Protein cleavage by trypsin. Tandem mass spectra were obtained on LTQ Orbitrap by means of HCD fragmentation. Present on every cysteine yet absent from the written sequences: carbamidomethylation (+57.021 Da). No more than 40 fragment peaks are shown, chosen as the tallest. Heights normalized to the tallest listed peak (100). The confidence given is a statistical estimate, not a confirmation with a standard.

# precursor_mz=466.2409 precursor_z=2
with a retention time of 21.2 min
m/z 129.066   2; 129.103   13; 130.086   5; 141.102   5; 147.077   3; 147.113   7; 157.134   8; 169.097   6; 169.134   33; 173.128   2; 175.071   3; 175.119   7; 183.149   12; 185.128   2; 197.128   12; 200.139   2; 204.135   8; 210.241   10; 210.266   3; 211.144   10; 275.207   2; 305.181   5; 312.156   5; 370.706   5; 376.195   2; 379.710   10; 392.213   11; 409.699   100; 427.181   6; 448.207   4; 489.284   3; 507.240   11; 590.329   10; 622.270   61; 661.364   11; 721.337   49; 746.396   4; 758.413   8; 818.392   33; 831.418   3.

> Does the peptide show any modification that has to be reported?
No, none.

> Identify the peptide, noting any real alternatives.
LPVDDSTGK
Chance of being right: 99%

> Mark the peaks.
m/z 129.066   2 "unassigned"; 129.103   13 "y_1-H2O+"; 130.086   5 "y_1-NH3+"; 141.102   5 "unassigned"; 147.077   3 "unassigned"; 147.113   7 "y_1+"; 157.134   8 "unassigned"; 169.097   6 "unassigned"; 169.134   33 "int(PV-CO)"; 173.128   2 "unassigned"; 175.071   3 "unassigned"; 175.119   7 "unassigned"; 183.149   12 "a_2+"; 185.128   2 "unassigned"; 197.128   12 "int(PV)"; 200.139   2 "unassigned"; 204.135   8 "y_2+"; 210.241   10 "unassigned"; 210.266   3 "unassigned"; 211.144   10 "b_2+"; 275.207   2 "unassigned"; 305.181   5 "y_3+"; 312.156   5 "int(PVD)"; 370.706   5 "unassigned"; 376.195   2 "unassigned"; 379.710   10 "unassigned"; 392.213   11 "y_4+"; 409.699   100 "y_8++"; 427.181   6 "int(PVDD)"; 448.207   4 "unassigned"; 489.284   3 "unassigned"; 507.240   11 "y_5+"; 590.329   10 "unassigned"; 622.270   61 "y_6+"; 661.364   11 "unassigned"; 721.337   49 "y_7+"; 746.396   4 "unassigned"; 758.413   8 "unassigned"; 818.392   33 "y_8+"; 831.418   3 "unassigned".

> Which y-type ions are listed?
y1, y2, y3, y4, y5, y6, y7 and y8.

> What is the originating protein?
Kanadaptin (SLC4A1AP, Q9BWU0), residues 349 to 357.

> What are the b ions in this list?
b2.